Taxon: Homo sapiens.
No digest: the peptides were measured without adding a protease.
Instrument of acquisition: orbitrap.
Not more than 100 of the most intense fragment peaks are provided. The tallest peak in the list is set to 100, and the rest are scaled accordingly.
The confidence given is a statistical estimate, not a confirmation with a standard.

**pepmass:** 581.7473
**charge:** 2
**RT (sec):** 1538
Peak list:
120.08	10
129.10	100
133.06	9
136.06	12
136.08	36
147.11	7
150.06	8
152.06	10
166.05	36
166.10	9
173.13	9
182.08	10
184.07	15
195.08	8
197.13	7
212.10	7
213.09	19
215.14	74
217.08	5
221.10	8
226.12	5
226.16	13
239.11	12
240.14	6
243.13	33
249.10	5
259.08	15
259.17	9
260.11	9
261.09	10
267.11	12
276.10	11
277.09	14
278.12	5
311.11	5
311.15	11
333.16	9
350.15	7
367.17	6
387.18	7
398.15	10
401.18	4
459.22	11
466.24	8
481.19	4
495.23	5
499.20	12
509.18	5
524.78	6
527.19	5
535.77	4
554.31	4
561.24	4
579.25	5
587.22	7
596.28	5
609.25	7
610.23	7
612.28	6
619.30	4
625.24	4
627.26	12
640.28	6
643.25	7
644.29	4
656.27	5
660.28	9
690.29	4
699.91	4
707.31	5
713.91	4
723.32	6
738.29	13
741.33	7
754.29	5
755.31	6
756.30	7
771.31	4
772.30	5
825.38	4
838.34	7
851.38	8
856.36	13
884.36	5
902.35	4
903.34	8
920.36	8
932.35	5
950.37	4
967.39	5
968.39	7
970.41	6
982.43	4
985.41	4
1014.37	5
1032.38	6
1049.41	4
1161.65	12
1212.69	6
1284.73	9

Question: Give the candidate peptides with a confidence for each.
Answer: LEMEHTQQM(+15.99)
How sure: 0.99

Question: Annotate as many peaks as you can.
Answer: 166.05 -> y1, 215.14 -> a2, 243.13 -> b2, 276.10 -> y2-18, 277.09 -> y2-17, 367.17 -> internal HTQ, 398.15 -> internal MEH, 459.22 -> y4-64, 495.23 -> internal HTQQ, 499.20 -> internal MEHT, 527.19 -> internal EMEH, 596.28 -> y5-64, 612.28 -> a5, 640.28 -> b5, 643.25 -> y5-17, 660.28 -> y5, 723.32 -> b6-18, 741.33 -> b6, 771.31 -> y6-18, 772.30 -> y6-17, 851.38 -> b7-18, 856.36 -> y7-64, 902.35 -> y7-18, 903.34 -> y7-17, 920.36 -> y7, 985.41 -> y8-64, 1032.38 -> y8-17, 1049.41 -> y8

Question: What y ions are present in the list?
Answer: y1, y5, y7 and y8.

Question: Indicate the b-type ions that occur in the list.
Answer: b2, b5 and b6.

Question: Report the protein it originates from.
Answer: Dysbindin (DTNBP1, Q96EV8), residues 182 to 190.

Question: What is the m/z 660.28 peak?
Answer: Peak m/z 660.28 -> y5: the last 5 residues (HTQQM), charge 1+.